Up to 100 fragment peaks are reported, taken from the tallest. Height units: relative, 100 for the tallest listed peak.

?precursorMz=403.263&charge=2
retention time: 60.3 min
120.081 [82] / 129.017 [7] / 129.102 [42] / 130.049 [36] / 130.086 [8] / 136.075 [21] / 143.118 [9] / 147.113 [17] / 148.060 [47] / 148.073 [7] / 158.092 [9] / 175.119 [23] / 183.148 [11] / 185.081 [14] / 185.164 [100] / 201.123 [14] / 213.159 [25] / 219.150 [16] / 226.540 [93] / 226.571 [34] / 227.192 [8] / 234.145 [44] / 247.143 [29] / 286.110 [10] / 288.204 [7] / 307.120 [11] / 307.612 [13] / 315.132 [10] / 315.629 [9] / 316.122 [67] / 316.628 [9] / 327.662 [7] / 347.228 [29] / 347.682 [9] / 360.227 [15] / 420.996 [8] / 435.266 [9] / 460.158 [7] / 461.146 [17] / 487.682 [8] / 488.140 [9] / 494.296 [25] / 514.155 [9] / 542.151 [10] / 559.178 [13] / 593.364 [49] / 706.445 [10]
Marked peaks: y(1) +K (147.11), y(2) +S (234.15), y(3) +L (347.23), y(4) +F (494.30), y(5) +V (593.36), y(6) +I (706.45), b(2) +VI (213.16), y(1)-H2O (129.10), y(1)-NH3 (130.09), a(2) (185.16), internal IVF (360.23), imm(F) (120.08)
Call: VIVFLSK [about even]; or VLFVLSK [less likely]
Observed mass: 804.511 Da

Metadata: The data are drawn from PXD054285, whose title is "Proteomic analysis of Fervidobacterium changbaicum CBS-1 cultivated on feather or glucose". Sample origin: Fervidobacterium changbaicum. Conditions of this sample: strain: CBS-1; genome: CP026721. Digested with trypsin. The instrument in this experiment was Orbitrap Exploris 480.